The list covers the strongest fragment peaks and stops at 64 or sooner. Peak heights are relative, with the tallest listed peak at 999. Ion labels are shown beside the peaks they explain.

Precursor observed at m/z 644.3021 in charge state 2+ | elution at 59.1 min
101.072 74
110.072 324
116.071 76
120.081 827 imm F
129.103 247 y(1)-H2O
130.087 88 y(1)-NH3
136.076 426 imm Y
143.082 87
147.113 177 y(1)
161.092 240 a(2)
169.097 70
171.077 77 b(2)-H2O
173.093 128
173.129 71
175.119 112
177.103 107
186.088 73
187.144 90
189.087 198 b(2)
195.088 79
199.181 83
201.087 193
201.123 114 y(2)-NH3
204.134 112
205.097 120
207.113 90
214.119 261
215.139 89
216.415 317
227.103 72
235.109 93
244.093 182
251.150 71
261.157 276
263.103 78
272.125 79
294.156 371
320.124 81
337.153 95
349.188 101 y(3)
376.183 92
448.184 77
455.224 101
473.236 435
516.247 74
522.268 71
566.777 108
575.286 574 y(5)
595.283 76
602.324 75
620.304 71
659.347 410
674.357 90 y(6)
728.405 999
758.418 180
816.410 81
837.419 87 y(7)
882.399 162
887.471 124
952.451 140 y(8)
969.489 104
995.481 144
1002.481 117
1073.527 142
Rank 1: TSFDYVPEMAK
How sure: 99%
Modifications: none; Precursor mass error: +3.4 ppm; Backbone bonds with an ion: 7 of 10; Neutral mass: 1286.590 Da
Probably mixed in: VNADEVGGEALGR (2+), giving 175.119 (y(1)); 214.119 (b(2)); 602.324 (y(6)); 659.347 (y(7)); 758.418 (y(8)); 1002.481 (y(10)); 1073.527 (y(11))

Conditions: The proteins underwent trypsin digestion. Fragmentation was carried out by HCD.